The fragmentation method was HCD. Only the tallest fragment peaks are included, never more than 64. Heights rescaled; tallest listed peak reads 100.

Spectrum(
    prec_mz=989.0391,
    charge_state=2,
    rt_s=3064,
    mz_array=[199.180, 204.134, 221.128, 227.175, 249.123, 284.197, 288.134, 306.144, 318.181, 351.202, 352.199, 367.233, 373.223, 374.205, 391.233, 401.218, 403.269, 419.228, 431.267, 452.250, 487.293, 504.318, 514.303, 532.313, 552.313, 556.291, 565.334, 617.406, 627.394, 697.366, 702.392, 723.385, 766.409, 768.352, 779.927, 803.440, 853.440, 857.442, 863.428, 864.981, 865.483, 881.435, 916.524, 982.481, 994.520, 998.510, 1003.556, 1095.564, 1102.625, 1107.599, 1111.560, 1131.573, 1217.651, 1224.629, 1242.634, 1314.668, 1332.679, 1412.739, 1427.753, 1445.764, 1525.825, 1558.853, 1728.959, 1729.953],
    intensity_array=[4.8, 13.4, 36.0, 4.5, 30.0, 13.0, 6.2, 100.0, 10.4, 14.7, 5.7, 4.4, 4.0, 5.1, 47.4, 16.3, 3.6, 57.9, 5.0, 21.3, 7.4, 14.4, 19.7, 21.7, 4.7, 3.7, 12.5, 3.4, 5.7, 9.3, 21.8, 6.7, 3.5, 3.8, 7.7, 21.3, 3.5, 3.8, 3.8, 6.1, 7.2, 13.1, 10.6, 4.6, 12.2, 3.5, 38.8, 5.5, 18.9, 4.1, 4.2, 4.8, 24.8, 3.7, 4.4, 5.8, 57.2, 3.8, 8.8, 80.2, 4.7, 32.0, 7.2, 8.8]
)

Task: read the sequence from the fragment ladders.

With m/z 989.0391 and charge 2+, the precursor has a neutral mass of 1976.064 Da.

y ladder from the C-terminus, baseline water + proton = 19.018:
y2 204.134: +185.116 = maybe G + K; order not shown
y3 351.202: +147.068 = F
y4 452.250: +101.048 = T
y5 565.334: +113.084 = L/I
y6 702.392: +137.058 = H
y7 803.440: +101.048 = T
y8 916.524: +113.084 = L/I
y9 1003.556: +87.032 = S
y10 1102.625: +99.069 = V
y11 1217.651: +115.026 = D
y12 1332.679: +115.028 = D
y13 1445.764: +113.085 = L/I
y14 1558.853: +113.089 = L/I
y16 1728.959: +170.106 = maybe A + V, or G + L/I; order not shown
Going from the last y ion to the whole peptide (MH+): 248.11 = maybe F + T; order not shown

Start at 1.007 (a proton) and follow the b series from the N-terminus:
b2 249.123: +248.116 = maybe F + T; order not shown
b3 306.144: +57.021 = G
b4 419.228: +113.084 = L/I
b5 532.313: +113.085 = L/I
b? 1412.739: +880.426 = a gap (residues unknown)
b? 1525.825: +113.086 = L/I

Reading, N- to C-terminus: [248.116 Da]GLLLDDVSLTHLTF[185.116 Da] (unresolved stretches are given as masses). L = Leu or Ile.

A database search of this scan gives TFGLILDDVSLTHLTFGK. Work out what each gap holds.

- TF: calculated 248.116, observed 248.116
- GK: calculated 185.116, observed 185.116
Peptide mass: 1976.062 Da (calculated).

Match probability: 99%
What each peak is: [(199.180, "int LI-CO"), (204.134, "y2"), (221.128, "a2"), (227.175, "int LI"), (249.123, "b2"), (284.197, "int GLI"), (288.134, "b3-H2O"), (306.144, "b3"), (318.181, "int FGL"), (351.202, "y3"), (352.199, "int LTH"), (391.233, "a4"), (401.218, "b4-H2O"), (419.228, "b4"), (431.267, "int FGLI"), (452.250, "y4"), (504.318, "a5"), (514.303, "b5-H2O"), (532.313, "b5"), (565.334, "y5"), (702.392, "y6"), (723.385, "y13²⁺"), (779.927, "y14²⁺"), (803.440, "y7"), (857.442, "b8-H2O"), (864.981, "y16²⁺"), (865.483, "y16²⁺ iso1"), (916.524, "y8"), (1003.556, "y9"), (1102.625, "y10"), (1217.651, "y11"), (1314.668, "y12-H2O"), (1332.679, "y12"), (1412.739, "b13"), (1427.753, "y13-H2O"), (1445.764, "y13"), (1525.825, "b14"), (1558.853, "y14"), (1728.959, "y16"), (1729.953, "y16 iso1")]